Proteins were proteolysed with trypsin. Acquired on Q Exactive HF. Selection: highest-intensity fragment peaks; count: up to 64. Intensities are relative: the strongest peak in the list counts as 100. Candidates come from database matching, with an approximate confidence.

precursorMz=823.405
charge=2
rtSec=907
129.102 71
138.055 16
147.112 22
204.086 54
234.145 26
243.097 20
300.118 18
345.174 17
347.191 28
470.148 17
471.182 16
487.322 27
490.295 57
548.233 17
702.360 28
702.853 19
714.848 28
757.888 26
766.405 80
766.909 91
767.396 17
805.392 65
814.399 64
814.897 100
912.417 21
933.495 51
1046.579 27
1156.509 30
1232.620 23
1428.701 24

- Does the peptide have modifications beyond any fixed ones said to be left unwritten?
  Yes, report acetylation on the N-terminus.

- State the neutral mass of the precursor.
  1644.795 Da, i.e. (m/z − 1.00728) × 2.

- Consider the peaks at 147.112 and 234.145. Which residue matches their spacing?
  It works out to 87.033, which fits serine (S) (residue mass 87.032).

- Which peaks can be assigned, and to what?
  147.112: y1
234.145: y2
490.295: y4
805.392: y7
933.495: y8
1046.579: y9
702.360: y13(2+)
243.097: b2
300.118: b3
471.182: b5
1156.509: b11
129.102: y1-H2O
345.174: y3-NH3
814.399: prec-H2O(2+)
814.897: prec-NH3(2+)

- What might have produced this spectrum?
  {"(ac)-AEGNGEIKAEDKQSK": "99%"}

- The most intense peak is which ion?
  The peak at m/z 814.897 is prec-NH3(2+): the whole peptide after loss of ammonia.

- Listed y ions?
  y1, y2, y4, y7, y8, y9 and y13.